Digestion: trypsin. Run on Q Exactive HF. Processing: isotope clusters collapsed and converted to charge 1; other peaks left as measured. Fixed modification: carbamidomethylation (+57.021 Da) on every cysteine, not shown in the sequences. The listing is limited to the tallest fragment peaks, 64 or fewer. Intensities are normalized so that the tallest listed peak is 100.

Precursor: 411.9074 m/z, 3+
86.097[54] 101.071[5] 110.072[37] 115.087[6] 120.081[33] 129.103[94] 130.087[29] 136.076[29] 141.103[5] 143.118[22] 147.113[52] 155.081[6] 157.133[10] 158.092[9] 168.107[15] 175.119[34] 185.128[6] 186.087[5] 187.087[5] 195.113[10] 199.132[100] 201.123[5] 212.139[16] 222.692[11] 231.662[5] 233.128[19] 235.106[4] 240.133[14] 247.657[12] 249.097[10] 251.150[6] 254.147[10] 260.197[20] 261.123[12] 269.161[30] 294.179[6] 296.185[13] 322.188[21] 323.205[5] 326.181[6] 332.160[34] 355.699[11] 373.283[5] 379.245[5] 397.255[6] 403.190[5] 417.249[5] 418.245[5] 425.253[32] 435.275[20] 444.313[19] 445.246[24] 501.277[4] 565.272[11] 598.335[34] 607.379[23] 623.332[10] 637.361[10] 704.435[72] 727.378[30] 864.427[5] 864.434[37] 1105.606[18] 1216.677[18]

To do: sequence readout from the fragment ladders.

Precursor: m/z 411.9074; charge: 3+; neutral mass: 1232.700 Da.

For the y series, read from the C-terminus and start from water plus a proton (19.018):
y1 175.119: +156.101 = R
y2 322.188: +147.069 = F
y3 435.275: +113.087 = L/I
y4 598.335: +163.060 = Y
y5 727.378: +129.043 = E
y6 864.434: +137.056 = H
What remains between the final y ion and the whole peptide (MH+)? 369.27 = a stretch that the mass alone does not identify

Sequence with mass gaps: <gap 369.27>HEYLFR. Any L could be I.

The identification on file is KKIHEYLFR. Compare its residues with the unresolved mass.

- KKI: calculated 369.274, observed 369.27
The peptide's calculated mass is 1232.703 Da.

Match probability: 0.99
Interpreted peaks:
86.097 immonium L/I
110.072 immonium H
120.081 immonium F
129.103 b(2)++
136.076 immonium Y
158.092 y(1)-NH3+
175.119 y(1)+
322.188 y(2)+
379.245 int(KIH)
418.245 y(3)-NH3+
435.275 y(3)+
598.335 y(4)+
727.378 y(5)+
864.434 y(6)+